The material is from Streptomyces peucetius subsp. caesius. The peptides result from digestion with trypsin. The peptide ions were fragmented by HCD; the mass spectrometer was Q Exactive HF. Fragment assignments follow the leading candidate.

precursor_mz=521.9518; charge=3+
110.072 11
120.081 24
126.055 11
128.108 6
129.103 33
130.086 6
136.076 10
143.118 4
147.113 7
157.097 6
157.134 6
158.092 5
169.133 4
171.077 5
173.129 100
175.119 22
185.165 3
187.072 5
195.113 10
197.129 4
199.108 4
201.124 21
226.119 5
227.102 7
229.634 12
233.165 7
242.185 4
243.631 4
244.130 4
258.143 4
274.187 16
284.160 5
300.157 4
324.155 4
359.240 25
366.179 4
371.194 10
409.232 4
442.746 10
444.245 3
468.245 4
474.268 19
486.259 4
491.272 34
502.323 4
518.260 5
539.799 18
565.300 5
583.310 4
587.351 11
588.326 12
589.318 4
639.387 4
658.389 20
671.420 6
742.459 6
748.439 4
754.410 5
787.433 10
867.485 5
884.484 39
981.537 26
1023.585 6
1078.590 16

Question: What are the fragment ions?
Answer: {"y1": 175.119, "y3": 359.240, "y4": 474.268, "y5": 587.351, "y6": 658.389, "y7": 787.433, "y8": 884.484, "y8(2+)": 442.746, "y9": 981.537, "y9(2+)": 491.272, "y10": 1078.590, "y10(2+)": 539.799, "y11(2+)": 588.326, "b2": 201.124, "b5": 486.259, "b6": 583.310, "y1-17": 158.092, "b3-18": 284.160, "b4-18": 371.194, "b5-18": 468.245, "b6-18": 565.300, "a2": 173.129, "int DA": 187.072, "int PP": 195.113, "int PE-28": 199.108, "int PE": 227.102, "int ALD": 300.157, "int PPE": 324.155, "int PPPPE": 518.260}

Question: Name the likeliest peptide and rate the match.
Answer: SITSPPPPEALDALR, firm
Looks chimeric with: VSDKLGVIDHLLEK (3+, m/z 522.64): y1 147.113, y4 502.323, y5 639.387, y6 754.410, y9 1023.585